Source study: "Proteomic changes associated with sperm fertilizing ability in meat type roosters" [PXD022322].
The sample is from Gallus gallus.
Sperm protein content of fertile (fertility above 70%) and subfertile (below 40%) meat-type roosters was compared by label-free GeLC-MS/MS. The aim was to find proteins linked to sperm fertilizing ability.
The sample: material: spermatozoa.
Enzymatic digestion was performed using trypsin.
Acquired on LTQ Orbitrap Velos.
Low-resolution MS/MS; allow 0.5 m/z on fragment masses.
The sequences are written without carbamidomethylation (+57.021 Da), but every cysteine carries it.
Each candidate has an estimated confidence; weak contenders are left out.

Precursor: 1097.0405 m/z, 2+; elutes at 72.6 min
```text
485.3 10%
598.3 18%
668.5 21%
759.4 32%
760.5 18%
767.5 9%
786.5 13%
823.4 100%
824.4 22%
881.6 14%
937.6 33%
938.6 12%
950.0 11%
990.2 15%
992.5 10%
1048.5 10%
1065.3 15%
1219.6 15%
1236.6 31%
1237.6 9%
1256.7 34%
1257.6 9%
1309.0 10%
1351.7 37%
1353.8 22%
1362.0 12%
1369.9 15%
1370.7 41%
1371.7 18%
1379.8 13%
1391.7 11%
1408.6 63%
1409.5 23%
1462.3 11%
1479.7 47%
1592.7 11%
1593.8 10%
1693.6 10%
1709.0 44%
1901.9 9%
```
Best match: TLWVTLAGDGNQNPQLM[+15.9949]YR (near certain, 99%)
Calculated monoisotopic mass: 2192.0684 Da | Mass error: -0.9 ppm | Share of listed intensity explained: 70% | Organism: Gallus gallus | Residues the ladder does not order: T1-L2, W3-T5, G10-Q12, P14-Q15, M17-R19
Assigned peaks:
485.3: y(3)
598.3: y(4)
823.4: y(6)
937.6: y(7)
1236.6: y(10)
1351.7: y(11)
1408.6: y(12)
1479.7: y(13)
1592.7: y(14)
990.2: y(17)++
1256.7: b(12)
1370.7: b(13)
1709.0: b(16)
1048.5: y(8)-NH3
1219.6: y(10)-NH3
1391.7: y(12)-NH3
767.5: b(7)-H2O
938.6: y(7) 13C
1237.6: y(10) 13C
1257.6: b(12) 13C
1371.7: b(13) 13C
1409.5: y(12) 13C
1593.8: y(14) 13C